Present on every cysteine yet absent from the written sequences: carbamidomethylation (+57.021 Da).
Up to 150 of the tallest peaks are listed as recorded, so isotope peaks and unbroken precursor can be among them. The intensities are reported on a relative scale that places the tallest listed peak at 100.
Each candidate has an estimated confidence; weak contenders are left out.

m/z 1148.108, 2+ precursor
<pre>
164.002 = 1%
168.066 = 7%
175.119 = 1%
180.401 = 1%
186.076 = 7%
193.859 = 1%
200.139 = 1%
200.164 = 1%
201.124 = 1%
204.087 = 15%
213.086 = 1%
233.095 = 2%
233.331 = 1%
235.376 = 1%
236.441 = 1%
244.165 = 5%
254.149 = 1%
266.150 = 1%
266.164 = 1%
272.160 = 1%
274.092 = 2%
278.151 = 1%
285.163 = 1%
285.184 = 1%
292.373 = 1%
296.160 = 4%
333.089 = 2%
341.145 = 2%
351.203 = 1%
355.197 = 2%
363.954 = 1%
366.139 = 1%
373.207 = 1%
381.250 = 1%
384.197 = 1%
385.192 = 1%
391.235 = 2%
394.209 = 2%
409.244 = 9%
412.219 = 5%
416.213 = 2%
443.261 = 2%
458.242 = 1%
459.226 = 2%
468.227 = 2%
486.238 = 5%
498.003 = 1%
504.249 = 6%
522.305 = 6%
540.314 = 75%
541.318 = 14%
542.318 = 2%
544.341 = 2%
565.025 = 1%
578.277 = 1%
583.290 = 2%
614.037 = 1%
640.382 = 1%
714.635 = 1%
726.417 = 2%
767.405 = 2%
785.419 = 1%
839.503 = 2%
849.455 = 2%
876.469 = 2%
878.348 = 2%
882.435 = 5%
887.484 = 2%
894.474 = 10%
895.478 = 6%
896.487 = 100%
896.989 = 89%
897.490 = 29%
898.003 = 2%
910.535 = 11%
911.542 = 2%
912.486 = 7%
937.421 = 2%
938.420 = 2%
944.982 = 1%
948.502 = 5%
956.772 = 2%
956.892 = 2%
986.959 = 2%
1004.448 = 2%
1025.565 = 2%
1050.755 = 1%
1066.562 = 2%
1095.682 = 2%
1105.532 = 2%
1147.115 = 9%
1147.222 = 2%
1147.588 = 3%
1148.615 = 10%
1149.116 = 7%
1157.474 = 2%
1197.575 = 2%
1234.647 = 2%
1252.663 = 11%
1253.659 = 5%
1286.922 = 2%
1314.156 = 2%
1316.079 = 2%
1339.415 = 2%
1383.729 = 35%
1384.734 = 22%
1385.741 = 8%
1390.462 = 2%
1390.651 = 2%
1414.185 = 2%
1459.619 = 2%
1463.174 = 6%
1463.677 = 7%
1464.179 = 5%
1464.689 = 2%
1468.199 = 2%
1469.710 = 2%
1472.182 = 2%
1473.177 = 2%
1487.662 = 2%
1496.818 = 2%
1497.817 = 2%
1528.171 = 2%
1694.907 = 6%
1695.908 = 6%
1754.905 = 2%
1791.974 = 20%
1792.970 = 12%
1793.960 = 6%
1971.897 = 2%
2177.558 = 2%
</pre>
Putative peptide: MTLGTPPTLPNFN[+0.9840]ALSVPPAGAK 0.95
PTMs: deamidation on N13
Theoretical neutral mass: 2294.1981 Da
Explained intensity: 69%
Cleavages seen: 11 of 22
Protein's organism: Homo sapiens
Precursor neutral mass: 2294.201 Da
Residues whose order the peaks leave open: M1-T2, L3-T5, P7-T8, P10-F12, S16-V17, P19-K23
Marked peaks:
| m/z | ion |
|---|---|
| 896.487 | y18++ |
| 896.989 | y18++ iso1 |
| 540.314 | y6 |
| 1383.729 | y14 |
| 897.490 | y18++ iso2 |
| 1384.734 | y14 iso1 |
| 1791.974 | y18 |
| 541.318 | y6 iso1 |
| 1792.970 | y18 iso1 |
| 910.535 | y10 |
| 894.474 | b9-H2O |
| 409.244 | int. PPTL |
| 1385.741 | y14 iso2 |
| 912.486 | b9 |
| 1793.960 | y18 iso2 |
| 1695.908 | y17 iso1 |
| 1694.907 | y17 |
| 504.249 | b5 |
| 895.478 | b9-H2O iso1 |
| 486.238 | b5-H2O |
| 296.160 | int. TPP |
| 887.484 | y18-H2O++ |
| 1496.818 | y15 |
| 911.542 | y10 iso1 |
| 1497.817 | y15 iso1 |
| 542.318 | y6 iso2 |
| 583.290 | b6-H2O |
| 443.261 | y5 |
| 726.417 | y8 |
| 1025.565 | y11 |
| 839.503 | y9 |
| 394.209 | int. PPAGA |
| 233.095 | b2 |
| 201.124 | y2-NH3 |
| 278.151 | int. TPP-H2O |
| 373.207 | int. TLGT |
| 266.150 | int. PPA |
| 272.160 | int. TLG |
| 254.149 | int. TLG-H2O |
| 385.192 | b4-H2O |
| 200.139 | y2-H2O |

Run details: The specimen is from Homo sapiens. The sample: strain: A549; material: cells; treatment: TNF-alpha; extract: FLAG-TNF receptor complex pull-down, in-gel digestion; method: SILAC labelling; fraction: 4. Protease used: trypsin. Fragmentation type: HCD.